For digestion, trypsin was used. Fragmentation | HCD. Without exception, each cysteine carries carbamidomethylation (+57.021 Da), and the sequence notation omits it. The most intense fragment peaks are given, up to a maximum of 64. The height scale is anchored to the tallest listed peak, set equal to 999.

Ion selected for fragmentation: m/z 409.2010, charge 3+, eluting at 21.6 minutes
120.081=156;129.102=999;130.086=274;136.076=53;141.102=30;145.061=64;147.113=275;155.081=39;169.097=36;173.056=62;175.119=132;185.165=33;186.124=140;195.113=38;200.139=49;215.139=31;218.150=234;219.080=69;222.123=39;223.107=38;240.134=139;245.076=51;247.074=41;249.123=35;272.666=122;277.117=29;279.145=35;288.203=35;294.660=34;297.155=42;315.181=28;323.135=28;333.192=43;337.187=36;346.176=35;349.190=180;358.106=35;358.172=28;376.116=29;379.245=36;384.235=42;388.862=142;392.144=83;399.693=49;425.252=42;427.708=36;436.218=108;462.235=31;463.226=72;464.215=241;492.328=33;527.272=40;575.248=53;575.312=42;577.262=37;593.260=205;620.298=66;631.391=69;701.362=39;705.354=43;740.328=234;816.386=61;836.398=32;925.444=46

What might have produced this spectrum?
(+43.01)-EKGKFEDMAK (0.99)

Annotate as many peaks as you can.
120.081: imm(F)
129.102: y1-18
130.086: y1-17
145.061: a1
147.113: y1
173.056: b1
200.139: y2-18
218.150: y2
333.192: int GKF
349.190: y3
358.106: int EDM-18
358.172: b3
376.116: int EDM
392.144: int FED
462.235: int GKFE
463.226: y8(2+)
464.215: y4
527.272: y9(2+)
575.248: y5-18
593.260: y5
740.328: y6
925.444: y8